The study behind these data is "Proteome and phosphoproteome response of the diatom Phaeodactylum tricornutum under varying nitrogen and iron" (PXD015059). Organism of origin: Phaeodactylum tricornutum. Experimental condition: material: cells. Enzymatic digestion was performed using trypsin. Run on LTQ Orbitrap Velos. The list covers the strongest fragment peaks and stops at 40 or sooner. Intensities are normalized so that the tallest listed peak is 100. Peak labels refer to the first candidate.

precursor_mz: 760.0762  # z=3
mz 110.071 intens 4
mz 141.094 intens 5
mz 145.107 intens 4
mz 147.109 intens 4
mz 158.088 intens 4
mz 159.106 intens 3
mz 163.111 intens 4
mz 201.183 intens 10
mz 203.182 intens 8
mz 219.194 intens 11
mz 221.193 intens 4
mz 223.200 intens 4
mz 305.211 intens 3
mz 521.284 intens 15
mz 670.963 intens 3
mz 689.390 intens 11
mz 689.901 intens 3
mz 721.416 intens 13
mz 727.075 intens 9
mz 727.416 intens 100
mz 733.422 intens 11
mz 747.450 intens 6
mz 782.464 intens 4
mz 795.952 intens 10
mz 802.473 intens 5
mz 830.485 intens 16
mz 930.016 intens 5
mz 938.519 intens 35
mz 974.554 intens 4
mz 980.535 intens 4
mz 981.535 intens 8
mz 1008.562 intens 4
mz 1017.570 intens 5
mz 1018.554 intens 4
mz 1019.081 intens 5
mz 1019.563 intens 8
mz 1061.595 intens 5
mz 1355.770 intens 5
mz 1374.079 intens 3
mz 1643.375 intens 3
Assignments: 305.211 whole tag; 521.284 b2; 689.390 y7; 727.416 parent-H3PO4+++; 747.450 y12++; 802.473 y8; 830.485 y14-H3PO4++; 974.554 y10; 1061.595 y11
Hits:
1) (itraq8)-SEPS(ph)K(itraq8)STALSLSAVGR - 85%
PTMs: an iTRAQ 8-plex tag on the N-terminus, phosphorylation on S4 and an iTRAQ 8-plex tag on K5; Chemical formula: C80[13C]14H165N26[15N]2O34P; Share of listed intensity explained: 45%; Cleavages seen: 6 of 15; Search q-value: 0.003; Precursor neutral mass: 2277.207 Da